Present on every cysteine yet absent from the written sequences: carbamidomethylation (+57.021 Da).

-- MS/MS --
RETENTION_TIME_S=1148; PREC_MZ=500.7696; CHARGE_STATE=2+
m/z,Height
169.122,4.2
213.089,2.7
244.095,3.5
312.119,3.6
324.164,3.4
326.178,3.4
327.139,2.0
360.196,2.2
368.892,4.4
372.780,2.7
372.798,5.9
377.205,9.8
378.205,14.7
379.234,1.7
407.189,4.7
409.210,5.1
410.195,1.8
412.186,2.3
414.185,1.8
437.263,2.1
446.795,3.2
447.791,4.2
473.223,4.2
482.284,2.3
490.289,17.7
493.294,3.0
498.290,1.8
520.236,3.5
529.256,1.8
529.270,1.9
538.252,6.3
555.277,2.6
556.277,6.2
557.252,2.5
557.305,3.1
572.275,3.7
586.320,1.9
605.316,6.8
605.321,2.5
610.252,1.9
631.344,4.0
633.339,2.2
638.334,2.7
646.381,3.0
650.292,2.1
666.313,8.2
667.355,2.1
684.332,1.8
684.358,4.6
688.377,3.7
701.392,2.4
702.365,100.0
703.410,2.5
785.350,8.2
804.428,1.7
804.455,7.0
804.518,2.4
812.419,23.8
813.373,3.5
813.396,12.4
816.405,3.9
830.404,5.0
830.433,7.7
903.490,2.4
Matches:
  GIQPDITEK [almost certain, 99%]
Mods: none
Chemical formula: C43H73N11O16
Monoisotopic mass: 999.5237 Da
Error: +1.0 ppm
Share of listed intensity explained: 49%
Cleavages seen: 5 of 8
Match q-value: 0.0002
Protein: Lipase/acylhydrolase domain protein (BruAb1_0083, Q57FT4)
Residues: 130-138
Species: Brucella abortus
Observed mass: 999.525 Da
Stretches of unproven order: G1-I2, T7-K9
Interpreted peaks: 213.089 = internal PD | 377.205 = y3 | 490.289 = y4 | 605.316 = y5 | 684.358 = y6-H2O | 702.365 = y6 | 812.419 = y7-H2O | 813.396 = y7-NH3 | 830.433 = y7

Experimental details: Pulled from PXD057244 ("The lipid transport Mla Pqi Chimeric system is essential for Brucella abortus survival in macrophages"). Taxon: Brucella abortus. Peptides were produced with trypsin as the protease. Data were collected on timsTOF Pro.